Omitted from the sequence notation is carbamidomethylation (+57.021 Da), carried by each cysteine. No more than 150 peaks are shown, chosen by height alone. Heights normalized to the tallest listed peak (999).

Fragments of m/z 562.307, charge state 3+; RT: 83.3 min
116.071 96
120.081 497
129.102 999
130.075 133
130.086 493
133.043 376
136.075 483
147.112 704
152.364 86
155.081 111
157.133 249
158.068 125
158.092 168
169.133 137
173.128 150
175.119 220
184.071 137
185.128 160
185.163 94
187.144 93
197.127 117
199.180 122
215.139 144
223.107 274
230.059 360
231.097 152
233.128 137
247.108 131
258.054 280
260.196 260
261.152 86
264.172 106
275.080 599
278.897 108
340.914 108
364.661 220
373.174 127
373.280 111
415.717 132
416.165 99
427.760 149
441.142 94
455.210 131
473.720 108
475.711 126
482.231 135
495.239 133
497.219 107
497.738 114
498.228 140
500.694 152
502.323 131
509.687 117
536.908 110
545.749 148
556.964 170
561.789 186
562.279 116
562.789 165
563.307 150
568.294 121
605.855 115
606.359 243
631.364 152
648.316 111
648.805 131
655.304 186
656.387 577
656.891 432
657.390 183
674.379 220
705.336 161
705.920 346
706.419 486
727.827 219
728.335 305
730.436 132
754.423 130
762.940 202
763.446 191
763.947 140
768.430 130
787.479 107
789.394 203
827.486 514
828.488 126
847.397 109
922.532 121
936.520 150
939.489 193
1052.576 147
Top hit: CNVTNRLPVEELIK
Chance of being right: 99%
Lower-ranked matches: n/a
Elemental formula: C72H125N21O23S; Calculated mass: 1683.8978 Da; Intensity explained: 45%; Backbone bonds with an ion: 12 of 13; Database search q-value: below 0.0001; Organism: Bacillus atrophaeus; Order taken from the database: N5-R6
Peak assignments:
y(1)-H2O: 129.10
y(1)-NH3: 130.09
a(1): 133.04
y(1): 147.11
y(3)++: 187.14
b(2)-NH3: 258.05
y(2): 260.20
b(2): 275.08
b(6)-NH3++: 364.66
b(6)++: 373.17
y(3): 373.28
int PVEE: 455.21
y(4): 502.32
int PVEEL: 568.29
y(10)++: 605.86
y(5): 631.36
y(11)++: 656.39
y(11)++ iso1: 656.89
y(11)++ iso2: 657.39
y(12)++: 705.92
y(12)++ iso1: 706.42
y(6): 730.44
y(13)-NH3++: 754.42
y(13)++: 762.94
y(13)++ iso1: 763.45
y(13)++ iso2: 763.95
y(7): 827.49
y(7) iso1: 828.49

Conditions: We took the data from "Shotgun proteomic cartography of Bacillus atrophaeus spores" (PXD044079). Material from Bacillus atrophaeus ATCC 9372 was analysed. Digest: trypsin. Instrument: Q Exactive HF.